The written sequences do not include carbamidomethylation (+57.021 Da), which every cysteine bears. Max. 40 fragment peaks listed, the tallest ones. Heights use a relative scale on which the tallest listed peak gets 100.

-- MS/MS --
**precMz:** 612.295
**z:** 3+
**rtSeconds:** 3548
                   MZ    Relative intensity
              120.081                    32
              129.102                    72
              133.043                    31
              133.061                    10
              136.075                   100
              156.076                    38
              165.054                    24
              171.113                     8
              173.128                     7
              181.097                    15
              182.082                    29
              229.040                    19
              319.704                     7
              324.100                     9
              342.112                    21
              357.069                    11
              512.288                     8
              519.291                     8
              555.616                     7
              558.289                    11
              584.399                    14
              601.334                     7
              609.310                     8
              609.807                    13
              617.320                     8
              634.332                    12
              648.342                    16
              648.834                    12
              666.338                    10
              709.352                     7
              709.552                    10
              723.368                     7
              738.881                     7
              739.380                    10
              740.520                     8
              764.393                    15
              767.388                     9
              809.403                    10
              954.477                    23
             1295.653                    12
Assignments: y1 182.082, y2 342.112, b4 519.291, b10 1295.653, b10++ 648.342, y2-H2O 324.100, b9-NH3++ 558.289, b12-NH3++ 738.881, immonium C(cam) 133.043, immonium Y 136.075, b12-NH3++ 13C 739.380
Interpretation: KNIYKEIENYPTCY (very likely)
Mods: only the fixed ones; Formula: C83H123N19O26S; Theoretical neutral mass: 1833.8607 Da; Matched intensity: 37%; Backbone bonds with an ion: 4 of 13; Precursor neutral mass: 1833.863 Da; Order not shown by the fragments: K1-Y4, K5-Y10, P11-T12

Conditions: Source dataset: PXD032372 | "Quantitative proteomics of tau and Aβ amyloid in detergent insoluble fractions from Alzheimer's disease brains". The sample originates from Homo sapiens. Sample details: material: frontal cortex; clinical group: Alzheimer's disease. Digestion protease: Lys-N. Instrument = Orbitrap Eclipse; fragmentation = HCD.